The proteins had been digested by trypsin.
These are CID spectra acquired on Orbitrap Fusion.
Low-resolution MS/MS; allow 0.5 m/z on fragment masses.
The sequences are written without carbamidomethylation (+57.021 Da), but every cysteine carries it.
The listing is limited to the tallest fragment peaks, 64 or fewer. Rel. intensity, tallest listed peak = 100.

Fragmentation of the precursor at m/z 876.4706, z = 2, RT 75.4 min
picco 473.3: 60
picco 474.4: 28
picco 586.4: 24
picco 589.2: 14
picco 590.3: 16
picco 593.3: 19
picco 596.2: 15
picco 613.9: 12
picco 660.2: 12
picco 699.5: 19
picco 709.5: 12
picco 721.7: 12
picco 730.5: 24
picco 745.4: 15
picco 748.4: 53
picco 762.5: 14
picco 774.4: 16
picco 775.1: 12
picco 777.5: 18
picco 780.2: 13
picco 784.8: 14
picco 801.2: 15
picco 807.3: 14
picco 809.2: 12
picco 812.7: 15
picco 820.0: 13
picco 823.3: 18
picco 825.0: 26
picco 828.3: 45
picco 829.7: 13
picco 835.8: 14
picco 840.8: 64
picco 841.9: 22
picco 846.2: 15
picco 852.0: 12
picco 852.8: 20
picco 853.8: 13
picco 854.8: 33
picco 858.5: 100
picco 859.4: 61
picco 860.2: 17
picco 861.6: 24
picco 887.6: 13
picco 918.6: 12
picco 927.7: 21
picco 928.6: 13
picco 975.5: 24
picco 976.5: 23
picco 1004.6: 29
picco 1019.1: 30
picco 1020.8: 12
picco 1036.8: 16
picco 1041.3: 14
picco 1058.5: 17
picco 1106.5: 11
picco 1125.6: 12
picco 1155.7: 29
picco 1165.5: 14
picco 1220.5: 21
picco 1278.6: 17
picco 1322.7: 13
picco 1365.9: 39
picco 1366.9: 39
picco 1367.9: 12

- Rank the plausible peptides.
  IAFVTGGMGGIGTSISQR
Certainty: 99%

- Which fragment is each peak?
    589.2 b6
  590.3 y5
  748.4 y7
  777.5 b8
  820.0 y17^2+
  861.6 y8
  918.6 y9
  975.5 y10
  1004.6 b11
  1106.5 y11
  1220.5 y13

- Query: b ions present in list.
  b6, b8 and b11.

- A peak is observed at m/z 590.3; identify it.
  The ion y5 accounts for m/z 590.3: the last 5 residues (SISQR), charge 1+.

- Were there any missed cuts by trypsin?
  Missed sites: 0.

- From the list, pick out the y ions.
  y5, y7, y8, y9, y10, y11, y13 and y17.